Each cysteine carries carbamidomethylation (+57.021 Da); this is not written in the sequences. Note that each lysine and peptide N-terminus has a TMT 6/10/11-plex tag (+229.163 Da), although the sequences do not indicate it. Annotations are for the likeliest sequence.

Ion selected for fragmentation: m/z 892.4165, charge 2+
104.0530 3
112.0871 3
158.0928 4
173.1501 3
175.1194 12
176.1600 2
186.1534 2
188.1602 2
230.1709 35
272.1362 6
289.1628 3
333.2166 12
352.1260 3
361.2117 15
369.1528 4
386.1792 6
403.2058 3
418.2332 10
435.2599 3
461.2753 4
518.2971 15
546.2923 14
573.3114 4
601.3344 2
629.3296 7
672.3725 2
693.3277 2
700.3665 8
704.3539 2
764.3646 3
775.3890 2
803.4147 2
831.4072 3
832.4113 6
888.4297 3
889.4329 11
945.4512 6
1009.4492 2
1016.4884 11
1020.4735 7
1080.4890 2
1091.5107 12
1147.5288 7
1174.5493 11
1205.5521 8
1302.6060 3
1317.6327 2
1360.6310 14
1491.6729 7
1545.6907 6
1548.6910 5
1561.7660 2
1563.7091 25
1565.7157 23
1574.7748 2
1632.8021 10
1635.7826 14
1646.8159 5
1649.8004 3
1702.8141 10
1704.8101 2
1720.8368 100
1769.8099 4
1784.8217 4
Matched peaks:
- 175.1194: y1
- 289.1628: y2
- 403.2058: y3
- 573.3114: y5
- 704.3539: y6
- 775.3890: y7
- 832.4113: y8
- 889.4329: y9
- 1020.4735: y10
- 1091.5107: y11
- 361.2117: b1
- 418.2332: b2
- 546.2923: b3
- 693.3277: b4
- 764.3646: b5
- 1009.4492: b8
- 1080.4890: b9
- 158.0928: y1-NH3
- 272.1362: y2-NH3
- 386.1792: y3-NH3
- 1174.5493: y12-CH4SO
- 1302.6060: y13-CH4SO
- 629.3296: b4-CH4SO
- 700.3665: b5-CH4SO
- 831.4072: b6-CH4SO
- 888.4297: b7-CH4SO
- 945.4512: b8-CH4SO
- 1016.4884: b9-CH4SO
- 1147.5288: b10-CH4SO
- 1317.6327: b12-CH4SO
- 333.2166: a1
- 518.2971: a3
- 104.0530: M immonium
- 112.0871: R-NH3 immonium
- 230.1709: cleaved tag
Best candidate: MGQM[Oxidation]AMGGAMGINNR
ID confidence: 99%
Formula: C67[13C]4H123N22[15N]O22S4
Intensity explained: 48%
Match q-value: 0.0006
Source protein: Non-POU domain-containing octamer-binding protein (NONO, Q15233)
Protein positions: 384-398
Protein's organism: Homo sapiens
Neutral mass: 1782.818 Da

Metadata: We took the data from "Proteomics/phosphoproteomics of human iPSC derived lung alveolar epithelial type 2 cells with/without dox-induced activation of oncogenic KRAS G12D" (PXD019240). The sample was prepared from Homo sapiens. Conditions of this sample: strain: iPSC line with NKX2-1 GFP and SFTPC tdTomato reporters; material: iPSC-derived alveolar epithelial type 2 cells; genotype: doxycycline-inducible KRAS G12D in AAVS1; extract: whole proteome; tmt mix: doxycycline vs vehicle. The peptides result from digestion with trypsin. Measured on Q Exactive HF-X. Processing: isotope clusters collapsed and converted to charge 1; other peaks left as measured.